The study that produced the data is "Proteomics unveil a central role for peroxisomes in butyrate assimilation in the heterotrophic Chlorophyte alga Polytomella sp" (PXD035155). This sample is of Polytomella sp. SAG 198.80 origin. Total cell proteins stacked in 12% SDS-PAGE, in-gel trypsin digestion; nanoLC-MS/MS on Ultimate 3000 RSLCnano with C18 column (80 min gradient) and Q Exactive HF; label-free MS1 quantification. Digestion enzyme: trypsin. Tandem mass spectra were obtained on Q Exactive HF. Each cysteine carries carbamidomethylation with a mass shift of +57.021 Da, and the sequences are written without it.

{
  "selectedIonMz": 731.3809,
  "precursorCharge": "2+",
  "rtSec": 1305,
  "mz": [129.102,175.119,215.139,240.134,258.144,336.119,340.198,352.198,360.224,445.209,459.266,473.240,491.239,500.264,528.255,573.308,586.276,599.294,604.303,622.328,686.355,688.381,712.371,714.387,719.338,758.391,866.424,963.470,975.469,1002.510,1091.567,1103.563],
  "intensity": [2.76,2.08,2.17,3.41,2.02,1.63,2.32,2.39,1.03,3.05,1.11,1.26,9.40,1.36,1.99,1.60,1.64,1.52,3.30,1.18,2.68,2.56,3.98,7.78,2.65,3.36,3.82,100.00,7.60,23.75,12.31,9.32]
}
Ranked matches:
  EIQKPFLDAGMGR [99%]
Chemical formula: C64H104N18O19S; Calculated mass: 1460.7446 Da; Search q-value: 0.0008; From protein: 3-hydroxyacyl-CoA dehydrogenase (PPAR00522_LOCUS4198, A0A7S0UTE4); Position in protein: 335-347; Observed mass: 1460.747 Da
Peak identities: 175.119: y1 | 215.139: a2 | 473.240: internal PFLD | 491.239: y5 | 866.424: y8 | 963.470: y9 | 1091.567: y10